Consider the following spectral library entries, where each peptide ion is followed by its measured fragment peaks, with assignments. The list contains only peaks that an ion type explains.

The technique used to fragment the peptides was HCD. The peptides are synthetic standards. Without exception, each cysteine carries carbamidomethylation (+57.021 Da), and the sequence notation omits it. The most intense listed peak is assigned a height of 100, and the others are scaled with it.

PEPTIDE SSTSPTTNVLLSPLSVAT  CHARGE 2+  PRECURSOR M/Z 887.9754
173.0924	6	y2-H2O
191.1025	12	y2
272.1597	5	y3-H2O
280.1654	15	internal-LSP-H2O
298.1763	8	internal-LSP
345.1401	12	b4-H2O
363.1504	9	b4
377.2037	7	y4
468.2825	8	internal-PLSVA
569.3305	8	y6-H2O
587.3401	48	y6
656.3620	16	y7-H2O
662.3000	7	b7
674.3721	100	y7
769.4468	6	y8-H2O
787.4568	16	y8
857.3985	10	b9-H2O
858.3882	9	b9-NH3
875.4102	33	b9
878.9710	74	precursor-H2O++
882.5295	8	y9-H2O
900.5400	23	y9
970.4840	6	b10-H2O
971.4698	5	b10-NH3
988.4940	18	b10
1083.5691	23	b11-H2O
1101.5793	65	b11
1170.6038	13	b12-H2O
1188.6105	33	b12
1398.7407	8	b14
1412.8020	5	y14
1467.7728	11	b15-H2O
1485.7742	6	b15
Confidence: 99%

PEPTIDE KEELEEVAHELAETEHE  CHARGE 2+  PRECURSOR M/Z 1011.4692
110.0714	4	imm H
267.1083	3	y2-H2O
285.1194	43	y2
387.1876	5	b3
414.1623	10	y3
497.1986	2	y4-H2O
500.2729	7	b4
515.2099	25	y4
611.3052	2	b5-H2O
629.3148	13	b5
644.2530	16	y5
715.2905	22	y6
754.3693	2	b13++
758.3566	11	b6
818.3804	4	y14++
828.3746	16	y7
857.4248	27	b7
860.4101	5	b15-H2O++
869.4126	13	b15++
873.8936	4	y15-H2O++
882.8995	24	y15++
900.4691	2	a8
928.4625	27	b8
928.9372	4	b16-H2O++
937.9420	89	b16++
939.4085	3	y8-H2O
947.4264	28	y16++
957.4188	18	y8
1002.4644	100	precursor-H2O++
1065.5179	17	b9
1094.4752	30	y9
1147.5103	3	y10-H2O
1165.5109	35	y10
1194.5627	17	b10
1246.5741	2	y11-H2O
1264.5824	15	y11
1307.6449	18	b11
1378.6852	14	b12
1393.6202	15	y12
1507.7308	22	b13
1522.6698	10	y13
1608.7770	7	b14
1635.7441	5	y14
1719.8136	4	b15-H2O
1720.7960	2	b15-NH3
1737.8198	29	b15
1764.8063	3	y15
Confidence: 99%